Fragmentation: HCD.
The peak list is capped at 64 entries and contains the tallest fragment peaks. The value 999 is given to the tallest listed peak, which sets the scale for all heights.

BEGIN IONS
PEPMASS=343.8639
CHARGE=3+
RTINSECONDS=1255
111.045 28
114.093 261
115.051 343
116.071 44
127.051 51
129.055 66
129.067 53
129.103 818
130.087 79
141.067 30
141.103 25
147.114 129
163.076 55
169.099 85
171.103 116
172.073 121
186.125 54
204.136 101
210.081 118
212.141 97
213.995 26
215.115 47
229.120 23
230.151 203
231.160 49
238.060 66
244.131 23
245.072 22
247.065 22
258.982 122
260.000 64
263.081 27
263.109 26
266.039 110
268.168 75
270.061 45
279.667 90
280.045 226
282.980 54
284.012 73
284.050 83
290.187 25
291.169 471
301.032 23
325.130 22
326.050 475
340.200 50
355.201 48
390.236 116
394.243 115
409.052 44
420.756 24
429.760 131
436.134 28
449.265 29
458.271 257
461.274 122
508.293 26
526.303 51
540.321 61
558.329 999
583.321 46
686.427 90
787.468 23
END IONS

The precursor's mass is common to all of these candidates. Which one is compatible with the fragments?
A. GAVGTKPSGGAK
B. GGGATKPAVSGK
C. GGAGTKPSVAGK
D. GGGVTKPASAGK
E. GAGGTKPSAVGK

GGGATKPAVSGK, choice B. For the b and y ions, the match counts are 2 for A, 14 for B, 10 for C, 6 for D and 9 for E.

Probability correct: 0.99
Marked peaks: 115.051: b2 | 129.067: internal-GA | 129.103: y1-18 | 130.087: y1-17 | 141.103: internal-PA-28 | 147.114: y1 | 169.099: internal-PA | 172.073: b3 | 186.125: y2-18 | 204.136: y2 | 212.141: internal-TK-18 | 230.151: internal-TK | 244.131: internal-VSG | 268.168: internal-PAV | 279.667: y6^2+ | 291.169: y3 | 355.201: internal-PAVS | 390.236: y4 | 394.243: y8^2+ | 420.756: y9-18^2+ | 429.760: y9^2+ | 449.265: y10-18^2+ | 458.271: y10^2+ | 461.274: y5 | 540.321: y6-18 | 558.329: y6 | 686.427: y7 | 787.468: y8